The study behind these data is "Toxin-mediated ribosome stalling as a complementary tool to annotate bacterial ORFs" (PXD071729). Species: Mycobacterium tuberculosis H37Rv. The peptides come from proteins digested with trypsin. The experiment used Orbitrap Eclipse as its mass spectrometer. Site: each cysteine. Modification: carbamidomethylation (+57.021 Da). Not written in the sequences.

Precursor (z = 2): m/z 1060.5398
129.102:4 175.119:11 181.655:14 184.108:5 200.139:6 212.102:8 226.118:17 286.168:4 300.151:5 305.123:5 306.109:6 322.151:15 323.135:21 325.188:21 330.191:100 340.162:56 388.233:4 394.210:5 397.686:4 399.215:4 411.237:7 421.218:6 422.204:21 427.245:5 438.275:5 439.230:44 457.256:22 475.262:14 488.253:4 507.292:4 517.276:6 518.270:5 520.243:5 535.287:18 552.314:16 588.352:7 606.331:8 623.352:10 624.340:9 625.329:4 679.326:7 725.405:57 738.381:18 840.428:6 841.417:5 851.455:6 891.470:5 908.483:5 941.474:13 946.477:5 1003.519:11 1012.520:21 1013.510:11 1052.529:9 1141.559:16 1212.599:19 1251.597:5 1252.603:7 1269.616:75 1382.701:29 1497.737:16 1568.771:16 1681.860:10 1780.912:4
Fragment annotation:
175.119 y1 +R
388.233 y4 +AAA
475.262 y5 +S
588.352 y6 +L
725.405 y7 +H
840.428 y8 +D
941.474 y9 +T
1012.520 y10 +A
1141.559 y11 +E
1212.599 y12 +A
1269.616 y13 +G
1382.701 y14 +I
1497.737 y15 +D
1568.771 y16 +A
1681.860 y17 +L
841.417 y17++
1780.912 y18 +V
1003.519 y20++ +PQ
212.102 b2 +NP
340.162 b3 +Q
439.230 b4 +V
552.314 b5 +L
623.352 b6 +A
738.381 b7 +D
851.455 b8 +I
908.483 b9 +G
457.256 y5-H2O
1251.597 y13-H2O
1252.603 y13-NH3
946.477 y19-NH3++
322.151 b3-H2O
323.135 b3-NH3
421.218 b4-H2O
422.204 b4-NH3
535.287 b5-NH3
606.331 b6-NH3
891.470 b9-NH3
184.108 a2
411.237 a4
226.118 PQ internal
325.188 PQV internal
Putative IDs:
1. NPQVLADIGAEATDHLSAAAR 0.99
Formula: C89H146N28O32
Calculated mass: 2119.0658 Da
Mass error: -0.4 ppm
Explained intensity: 75%
Bond coverage: 18 of 20
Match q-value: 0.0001
Protein: Alkyl hydroperoxide reductase AhpD (ahpD, P9WQB5)
Organism: Mycobacterium tuberculosis
Order not fixed by the main ion series: none